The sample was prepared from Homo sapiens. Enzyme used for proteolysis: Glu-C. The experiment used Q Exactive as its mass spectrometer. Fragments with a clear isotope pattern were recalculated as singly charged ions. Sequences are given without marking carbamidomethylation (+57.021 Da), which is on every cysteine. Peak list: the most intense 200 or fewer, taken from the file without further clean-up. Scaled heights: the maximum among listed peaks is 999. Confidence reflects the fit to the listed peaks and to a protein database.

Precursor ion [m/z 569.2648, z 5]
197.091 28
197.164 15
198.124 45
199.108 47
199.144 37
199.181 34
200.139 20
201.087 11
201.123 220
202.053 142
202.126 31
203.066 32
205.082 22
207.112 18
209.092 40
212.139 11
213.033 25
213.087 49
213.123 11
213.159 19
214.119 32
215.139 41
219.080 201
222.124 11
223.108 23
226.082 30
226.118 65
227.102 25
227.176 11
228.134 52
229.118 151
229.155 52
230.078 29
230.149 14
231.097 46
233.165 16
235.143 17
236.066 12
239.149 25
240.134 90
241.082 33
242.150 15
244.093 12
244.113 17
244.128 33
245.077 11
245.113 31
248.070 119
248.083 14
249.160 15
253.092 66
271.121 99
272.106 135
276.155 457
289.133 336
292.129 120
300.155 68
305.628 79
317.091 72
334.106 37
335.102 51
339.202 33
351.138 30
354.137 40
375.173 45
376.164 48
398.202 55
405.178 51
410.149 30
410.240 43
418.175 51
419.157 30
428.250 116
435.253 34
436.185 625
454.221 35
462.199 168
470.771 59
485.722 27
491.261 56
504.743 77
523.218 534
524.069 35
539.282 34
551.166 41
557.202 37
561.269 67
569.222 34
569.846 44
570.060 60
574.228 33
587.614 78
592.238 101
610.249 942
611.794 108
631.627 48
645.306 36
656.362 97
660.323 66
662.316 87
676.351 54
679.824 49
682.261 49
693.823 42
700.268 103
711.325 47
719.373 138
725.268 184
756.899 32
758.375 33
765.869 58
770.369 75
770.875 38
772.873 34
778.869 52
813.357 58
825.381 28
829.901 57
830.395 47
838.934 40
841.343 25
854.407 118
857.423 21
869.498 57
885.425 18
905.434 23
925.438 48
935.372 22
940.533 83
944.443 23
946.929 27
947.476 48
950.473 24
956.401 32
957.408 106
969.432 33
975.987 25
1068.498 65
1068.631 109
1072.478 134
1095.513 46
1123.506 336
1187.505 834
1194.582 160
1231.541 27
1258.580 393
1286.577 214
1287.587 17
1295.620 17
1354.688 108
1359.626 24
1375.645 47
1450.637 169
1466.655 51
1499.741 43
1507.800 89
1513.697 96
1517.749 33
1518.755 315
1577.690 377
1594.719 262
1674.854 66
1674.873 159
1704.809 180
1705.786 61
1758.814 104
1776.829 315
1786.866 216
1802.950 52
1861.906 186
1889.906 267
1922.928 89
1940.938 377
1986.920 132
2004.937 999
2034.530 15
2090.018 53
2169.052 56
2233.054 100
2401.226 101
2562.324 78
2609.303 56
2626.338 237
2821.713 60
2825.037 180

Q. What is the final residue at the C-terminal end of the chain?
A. E, that is, glutamate.

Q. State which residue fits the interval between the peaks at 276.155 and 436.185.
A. The gap amounts to 160.030; the matching residue is cysteine (C) with carbamidomethylation at residue mass 160.031.

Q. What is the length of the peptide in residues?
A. Its length is 24 residues.

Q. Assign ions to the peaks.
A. 200.139 [int. KA] | 201.123 [int. LD-28] | 202.126 [int. LD-28 13C] | 203.066 [int. DS] | 212.139 [int. TK-18] | 219.080 [b2] | 229.118 [int. LD] | 230.149 [int. TK] | 244.128 [int. KD] | 248.070 [int. SC] | 276.155 [y2] | 289.133 [int. CK] | 292.129 [int. YQ] | 300.155 [int. ALD] | 305.628 [y5^2] | 317.091 [int. SSC-18] | 334.106 [int. AM(+15.99)D] | 335.102 [int. SSC] | 354.137 [y6-18^2] | 376.164 [int. SCK] | 398.202 [b4-64] | 418.175 [y3-18] | 419.157 [y3-17] | 428.250 [int. KALD] | 436.185 [y3] | 454.221 [b8-18^2] | 462.199 [b4] | 491.261 [int. YQKA] | 523.218 [y4] | 561.269 [b5-64] | 592.238 [y5-18] | 610.249 [y5] | 662.316 [b6-64] | 711.325 [p^4] | 725.268 [y6] | 778.869 [y13^2] | 854.407 [b7] | 925.438 [b8] | 935.372 [y8-18] | 1072.478 [b9] | 1123.506 [b10-64] | 1187.505 [b10] | 1258.580 [a11] | 1286.577 [b11] | 1287.587 [b11 13C] | 1375.645 [y12-18] | 1513.697 [b13-64] | 1577.690 [b13] | 1705.786 [b14] | 1758.814 [b15-18] | 1776.829 [b15] | 1861.906 [a16] | 1889.906 [b16] | 1940.938 [b17-64] | 1986.920 [b17-18] | 2004.937 [b17] | 2169.052 [b19-64] | 2233.054 [b19]

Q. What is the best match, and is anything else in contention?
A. AM(+15.99)KDYTKAM(+15.99)DVYQKALDLDSSCKE - very strong